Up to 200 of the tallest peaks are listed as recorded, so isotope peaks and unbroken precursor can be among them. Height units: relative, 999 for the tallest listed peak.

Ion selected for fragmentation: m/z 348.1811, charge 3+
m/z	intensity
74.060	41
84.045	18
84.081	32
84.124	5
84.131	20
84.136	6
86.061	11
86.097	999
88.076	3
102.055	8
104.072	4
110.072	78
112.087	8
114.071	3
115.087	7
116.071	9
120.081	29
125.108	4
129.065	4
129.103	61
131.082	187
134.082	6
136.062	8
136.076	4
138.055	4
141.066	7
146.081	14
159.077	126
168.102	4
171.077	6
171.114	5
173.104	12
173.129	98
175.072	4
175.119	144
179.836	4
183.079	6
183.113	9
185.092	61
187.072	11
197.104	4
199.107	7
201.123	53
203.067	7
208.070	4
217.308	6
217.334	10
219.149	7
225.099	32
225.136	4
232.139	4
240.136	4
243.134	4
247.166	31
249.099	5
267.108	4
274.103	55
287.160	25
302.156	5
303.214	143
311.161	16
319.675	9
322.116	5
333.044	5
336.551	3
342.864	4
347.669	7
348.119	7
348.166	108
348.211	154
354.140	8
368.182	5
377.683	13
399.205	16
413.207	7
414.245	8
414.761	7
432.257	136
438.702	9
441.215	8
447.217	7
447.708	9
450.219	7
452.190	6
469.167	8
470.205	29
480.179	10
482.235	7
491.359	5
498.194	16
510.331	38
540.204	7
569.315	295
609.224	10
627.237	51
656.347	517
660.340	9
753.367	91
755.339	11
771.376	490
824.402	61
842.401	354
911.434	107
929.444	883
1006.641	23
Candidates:
#1 ISADSHEKR - firm
Formula: C42H71N15O16
Precursor error: +1.1 ppm
Explained intensity: 77%
Bond coverage: 8 of 8
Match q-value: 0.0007
Taxon: Homo sapiens
Order not fixed by the main ion series: none
Peak assignments:
86.10 → Imm-L/I
929.44 → y8
656.35 → y5
771.38 → y6
569.32 → y4
131.08 → int(SA-CO)
175.12 → y1
303.21 → y2
432.26 → y3
159.08 → int(SA)
911.43 → y8-H2O
173.13 → a2
753.37 → y6-H2O
110.07 → Imm-H
824.40 → y7-H2O
274.10 → int(SAD)
201.12 → b2
225.10 → int(SH)
84.08 → Imm-K-NH3
84.05 → Imm-E-H2O
187.07 → int(AD)
319.68 → y5-H2O 2+
183.11 → b2-H2O
414.25 → y3-H2O
112.09 → Imm-R-NH3
469.17 → int(DSHE)
354.14 → int(SHE)
102.06 → Imm-E
203.07 → int(DS)
141.07 → int(SA-H2O)
482.24 → int(SHEK)
249.10 → int(HE-H2O)
267.11 → int(HE)
197.10 → int(SH-CO)
175.07 → int(DS-CO)

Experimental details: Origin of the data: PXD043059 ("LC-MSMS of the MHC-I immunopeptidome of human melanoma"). Material from Homo sapiens was analysed. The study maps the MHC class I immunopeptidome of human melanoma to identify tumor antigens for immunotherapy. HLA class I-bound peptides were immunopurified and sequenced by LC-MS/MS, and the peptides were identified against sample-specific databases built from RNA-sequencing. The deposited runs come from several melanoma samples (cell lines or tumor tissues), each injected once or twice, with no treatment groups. Experimental condition: extract: MHC class I immunoprecipitated peptides. Measurement was carried out with no protease digestion. What were the spectra measured on? orbitrap.